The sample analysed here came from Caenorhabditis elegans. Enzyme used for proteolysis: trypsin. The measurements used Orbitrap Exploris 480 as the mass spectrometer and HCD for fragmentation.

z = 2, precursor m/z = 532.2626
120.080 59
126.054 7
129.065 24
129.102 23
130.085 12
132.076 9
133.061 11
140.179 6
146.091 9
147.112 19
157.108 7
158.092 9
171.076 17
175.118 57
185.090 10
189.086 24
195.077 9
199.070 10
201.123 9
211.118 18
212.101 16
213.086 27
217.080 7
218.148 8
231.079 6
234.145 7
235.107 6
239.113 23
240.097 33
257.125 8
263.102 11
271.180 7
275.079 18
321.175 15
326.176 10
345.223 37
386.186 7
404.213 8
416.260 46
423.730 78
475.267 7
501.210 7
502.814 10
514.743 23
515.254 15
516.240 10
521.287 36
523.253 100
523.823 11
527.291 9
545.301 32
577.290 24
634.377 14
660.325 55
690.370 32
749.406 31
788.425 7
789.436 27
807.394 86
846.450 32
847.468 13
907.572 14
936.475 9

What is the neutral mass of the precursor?
Result 1062.511 Da; calc: (m/z − 1.00728) × 2.

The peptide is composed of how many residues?
9 amino acid residues.

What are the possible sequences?
QQFDEAGIR [99%]

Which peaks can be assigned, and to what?
y1 175.118, y3 345.223, y4 416.260, y5 545.301, y6 660.325, y7 807.394, b2 257.125, y1-H2O 157.108, y1-NH3 158.092, y5-H2O 527.291, b2-H2O 239.113, b2-NH3 240.097, b4-H2O 501.210, parent-H2O 2+ 523.253, internal-AG 129.065, internal-FD-CO 235.107, internal-FD 263.102, immonium F 120.080